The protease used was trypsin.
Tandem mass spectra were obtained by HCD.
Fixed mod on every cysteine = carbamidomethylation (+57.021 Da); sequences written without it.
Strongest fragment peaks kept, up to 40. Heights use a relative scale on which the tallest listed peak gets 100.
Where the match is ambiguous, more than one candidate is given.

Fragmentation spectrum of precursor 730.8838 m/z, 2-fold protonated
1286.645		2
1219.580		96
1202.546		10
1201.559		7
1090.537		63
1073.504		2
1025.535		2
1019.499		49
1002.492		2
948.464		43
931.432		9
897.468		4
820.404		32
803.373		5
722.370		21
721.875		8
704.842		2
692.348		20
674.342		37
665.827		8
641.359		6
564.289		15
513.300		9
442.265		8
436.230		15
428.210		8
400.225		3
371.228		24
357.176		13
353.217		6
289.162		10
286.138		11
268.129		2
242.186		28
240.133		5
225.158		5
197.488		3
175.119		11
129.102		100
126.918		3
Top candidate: LKEAAQQQQFNR
Confidence in the match: confident, 99%
Modified residues: none; Theoretical neutral mass: 1459.7532 Da; Precursor error: -0.1 ppm; Intensity explained: 78%
Explained peaks:
  175.119 y1
  289.162 y2
  436.230 y3
  564.289 y4
  692.348 y5
  820.404 y6
  948.464 y7
  1019.499 y8
  1090.537 y9
  1219.580 y10
  674.342 y11^2
  242.186 b2
  371.228 b3
  442.265 b4
  513.300 b5
  641.359 b6
  1025.535 b9
  1286.645 b11
  803.373 y6-NH3
  931.432 y7-NH3
  1073.504 y9-NH3
  1201.559 y10-H2O
  1202.546 y10-NH3
  665.827 y11-NH3^2
  225.158 b2-NH3
  353.217 b3-H2O
  721.875 precursor-H2O^2
  722.370 precursor-NH3^2